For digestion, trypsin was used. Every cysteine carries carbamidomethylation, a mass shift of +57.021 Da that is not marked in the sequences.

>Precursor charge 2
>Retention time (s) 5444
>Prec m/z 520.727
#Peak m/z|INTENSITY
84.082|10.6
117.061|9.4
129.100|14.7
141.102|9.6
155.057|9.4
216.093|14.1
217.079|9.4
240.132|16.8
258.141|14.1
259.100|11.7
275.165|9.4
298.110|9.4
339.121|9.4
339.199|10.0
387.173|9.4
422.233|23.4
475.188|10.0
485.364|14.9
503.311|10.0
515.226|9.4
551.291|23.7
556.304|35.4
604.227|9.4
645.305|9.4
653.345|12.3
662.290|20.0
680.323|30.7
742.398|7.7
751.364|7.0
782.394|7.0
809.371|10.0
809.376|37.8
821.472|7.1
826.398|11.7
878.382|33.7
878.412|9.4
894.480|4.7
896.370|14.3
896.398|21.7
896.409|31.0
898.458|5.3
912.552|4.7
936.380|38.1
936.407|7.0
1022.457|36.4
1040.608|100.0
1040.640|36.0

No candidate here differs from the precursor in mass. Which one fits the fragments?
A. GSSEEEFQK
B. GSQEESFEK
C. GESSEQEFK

GSSEEEFQK, option A.

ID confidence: firm, 99%
Fragment annotation: 84.082 [K-NH3 immonium] | 258.141 [y2-NH3] | 422.233 [y3] | 551.291 [y4] | 680.323 [y5] | 809.371 [y6] | 878.382 [y7-H2O] | 896.398 [y7]